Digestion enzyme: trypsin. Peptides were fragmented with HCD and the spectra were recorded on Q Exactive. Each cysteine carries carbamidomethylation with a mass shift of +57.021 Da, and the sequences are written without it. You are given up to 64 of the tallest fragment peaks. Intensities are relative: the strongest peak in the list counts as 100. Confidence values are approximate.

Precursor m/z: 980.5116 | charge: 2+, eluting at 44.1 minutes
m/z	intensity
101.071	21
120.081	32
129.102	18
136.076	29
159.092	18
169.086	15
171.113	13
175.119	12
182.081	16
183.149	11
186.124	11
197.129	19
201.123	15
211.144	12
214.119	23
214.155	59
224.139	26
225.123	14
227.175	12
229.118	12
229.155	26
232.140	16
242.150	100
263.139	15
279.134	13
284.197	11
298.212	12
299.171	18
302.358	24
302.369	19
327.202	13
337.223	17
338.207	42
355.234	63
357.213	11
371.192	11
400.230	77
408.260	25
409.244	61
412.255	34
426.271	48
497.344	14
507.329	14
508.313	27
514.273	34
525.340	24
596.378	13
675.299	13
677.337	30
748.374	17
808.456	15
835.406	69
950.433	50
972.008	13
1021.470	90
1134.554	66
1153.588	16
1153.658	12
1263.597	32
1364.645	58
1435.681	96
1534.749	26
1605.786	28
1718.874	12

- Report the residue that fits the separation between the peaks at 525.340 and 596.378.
  Gap of 71.038 observed, consistent with residue mass 71.037 for alanine (A).

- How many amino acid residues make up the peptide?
  It has 19 residues.

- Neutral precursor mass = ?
  It comes to 1959.009 Da, via (m/z − 1.00728) × 2.

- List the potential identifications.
  QLIAVATEIADSAYNPAGR
Chance of being right: 99%

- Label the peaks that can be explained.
  a1 (101.071), immonium Y (136.076), internal AV (171.113), y1 (175.119), a2 (214.155), b2-H2O (224.139), b2-NH3 (225.123), internal LI (227.175), y2 (232.140), b2 (242.150), internal IAV (284.197), internal LIA (298.212), b3-H2O (337.223), b3-NH3 (338.207), b3 (355.234), y4 (400.230), b4-H2O (408.260), b4-NH3 (409.244), b4 (426.271), a5 (497.344), b5-H2O (507.329), b5-NH3 (508.313), y5 (514.273), b5 (525.340), b6 (596.378), y6 (677.337), y7 (748.374), b8-H2O (808.456), y8 (835.406), y9 (950.433), y10 (1021.470), y11 (1134.554), y12 (1263.597), y13 (1364.645), y14 (1435.681), y15 (1534.749), y16 (1605.786), y17 (1718.874)

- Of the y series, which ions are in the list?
  y1, y2, y4, y5, y6, y7, y8, y9, y10, y11, y12, y13, y14, y15, y16 and y17.

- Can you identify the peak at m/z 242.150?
  The ion b2 gives the peak at m/z 242.150; it corresponds to the first 2 residues (QL), charge 1+.

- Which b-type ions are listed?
  b2, b3, b4, b5 and b6.

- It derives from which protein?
  Replicative DNA helicase (dnaB, A0AAN5M3N8), residues 124 to 142.